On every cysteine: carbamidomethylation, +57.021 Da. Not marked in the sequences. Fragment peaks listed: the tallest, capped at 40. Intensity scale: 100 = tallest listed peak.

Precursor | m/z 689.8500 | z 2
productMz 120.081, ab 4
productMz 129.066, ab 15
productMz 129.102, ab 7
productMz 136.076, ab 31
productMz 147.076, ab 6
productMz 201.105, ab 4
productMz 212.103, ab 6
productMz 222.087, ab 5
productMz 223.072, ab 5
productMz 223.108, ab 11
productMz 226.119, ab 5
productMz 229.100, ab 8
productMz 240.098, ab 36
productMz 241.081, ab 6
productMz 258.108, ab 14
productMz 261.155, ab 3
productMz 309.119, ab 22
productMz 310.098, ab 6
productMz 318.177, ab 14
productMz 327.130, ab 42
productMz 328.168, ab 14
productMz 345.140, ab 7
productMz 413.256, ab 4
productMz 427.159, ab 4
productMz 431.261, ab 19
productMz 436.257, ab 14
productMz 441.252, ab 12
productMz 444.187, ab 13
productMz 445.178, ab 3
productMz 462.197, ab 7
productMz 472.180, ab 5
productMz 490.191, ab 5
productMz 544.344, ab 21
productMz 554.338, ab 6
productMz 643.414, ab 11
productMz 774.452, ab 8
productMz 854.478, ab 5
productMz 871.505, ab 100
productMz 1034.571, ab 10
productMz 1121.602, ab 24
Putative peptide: EQSYPMVLLGNK
Certainty: high
Precursor error: -7.8 ppm
Matched intensity: 78%
Bonds covered: 9 of 11
Taxon: Homo sapiens
Neutral mass: 1377.685 Da
Peaks accounted for: [(871.51, "y8+"), (327.13, "b3-H2O+"), (240.10, "b2-H2O+"), (136.08, "imm. Y"), (1121.60, "y10+"), (544.34, "y5+"), (431.26, "y4+"), (258.11, "b2+"), (318.18, "y3+"), (328.17, "internal-PMV"), (436.26, "y8++"), (441.25, "internal-PMVL"), (643.41, "y6+"), (1034.57, "y9+"), (229.10, "internal-PM"), (774.45, "y7+"), (129.10, "y1-H2O+"), (345.14, "b3+"), (554.34, "internal-PMVLL"), (241.08, "b2-NH3+"), (854.48, "y8-NH3+"), (490.19, "b4-H2O+"), (201.11, "internal-PM-CO"), (261.16, "y2+")]

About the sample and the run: Derived from Homo sapiens. Fragmentation was done with HCD.